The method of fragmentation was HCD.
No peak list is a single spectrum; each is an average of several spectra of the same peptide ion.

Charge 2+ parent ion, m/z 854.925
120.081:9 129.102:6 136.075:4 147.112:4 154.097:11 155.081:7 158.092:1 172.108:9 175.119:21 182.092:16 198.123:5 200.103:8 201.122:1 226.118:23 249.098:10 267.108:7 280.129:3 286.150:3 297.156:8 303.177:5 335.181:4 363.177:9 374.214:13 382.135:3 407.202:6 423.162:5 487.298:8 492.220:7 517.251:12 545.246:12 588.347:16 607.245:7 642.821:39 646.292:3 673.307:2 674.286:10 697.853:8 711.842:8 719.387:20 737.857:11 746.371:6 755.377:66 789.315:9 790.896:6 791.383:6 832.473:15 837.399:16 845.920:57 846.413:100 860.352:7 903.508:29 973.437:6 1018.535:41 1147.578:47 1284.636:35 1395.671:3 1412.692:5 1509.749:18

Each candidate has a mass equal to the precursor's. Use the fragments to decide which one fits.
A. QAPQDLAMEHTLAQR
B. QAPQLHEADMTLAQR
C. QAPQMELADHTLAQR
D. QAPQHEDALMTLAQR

D. The b and y ion matches total 13 for A, 14 for B, 13 for C and 18 for D.

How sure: 99%
Annotation: 175.119 -> y1 +R, 303.177 -> y2 +Q, 374.214 -> y3 +A, 487.298 -> y4 +L, 588.347 -> y5 +T, 719.387 -> y6 +M, 832.473 -> y7 +L, 903.508 -> y8 +A, 1018.535 -> y9 +D, 1147.578 -> y10 +E, 1284.636 -> y11 +H, 642.821 -> y11++, 1412.692 -> y12 +Q, 1509.749 -> y13 +P, 755.377 -> y13++, 790.896 -> y14++ +A, 200.103 -> b2 +QA, 297.156 -> b3 +P, 158.092 -> y1-NH3, 286.150 -> y2-NH3, 1395.671 -> y12-NH3, 746.371 -> y13-H2O++, 182.092 -> b2-H2O, 280.129 -> b3-NH3, 407.202 -> b4-H2O, 545.246 -> b5-NH3, 673.307 -> b6-H2O, 674.286 -> b6-NH3, 789.315 -> b7-NH3, 860.352 -> b8-NH3, 973.437 -> b9-NH3, 172.108 -> a2, 845.920 -> precursor-H2O++, 846.413 -> precursor-NH3++, 198.123 -> int PQ-CO, 226.118 -> int PQ, 249.098 -> int HE-H2O, 267.108 -> int HE, 363.177 -> int PQH, 382.135 -> int HED, 492.220 -> int PQHE, 607.245 -> int PQHED